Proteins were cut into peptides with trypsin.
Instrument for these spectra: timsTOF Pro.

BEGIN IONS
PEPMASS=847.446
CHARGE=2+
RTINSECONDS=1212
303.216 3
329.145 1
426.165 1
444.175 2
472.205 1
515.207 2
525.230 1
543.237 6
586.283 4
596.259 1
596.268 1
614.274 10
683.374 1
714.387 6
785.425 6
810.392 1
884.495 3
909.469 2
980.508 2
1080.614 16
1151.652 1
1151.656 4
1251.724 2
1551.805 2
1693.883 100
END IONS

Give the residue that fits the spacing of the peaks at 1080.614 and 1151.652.
Measured gap 71.038 versus residue mass 71.037: a match to alanine (A).

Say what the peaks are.
303.216	y2 +KR
714.387	y7
785.425	y8 +A
884.495	y9 +V
1080.614	y11 +PV
1151.652	y12 +A
683.374	y14^2 +DV
1551.805	y16 +GE
329.145	b4
444.175	b5 +D
543.237	b6 +V
614.274	b7 +A
810.392	b9 +PV
909.469	b10 +V
980.508	b11 +A
426.165	b5-H2O
525.230	b6-H2O
596.268	b7-H2O
586.283	a7
1693.883	precursor

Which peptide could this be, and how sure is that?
{"AAGEDVAPVVAPAAGDKR": "high, 99%"}

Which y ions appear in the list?
y2, y7, y8, y9, y11, y12, y14 and y16.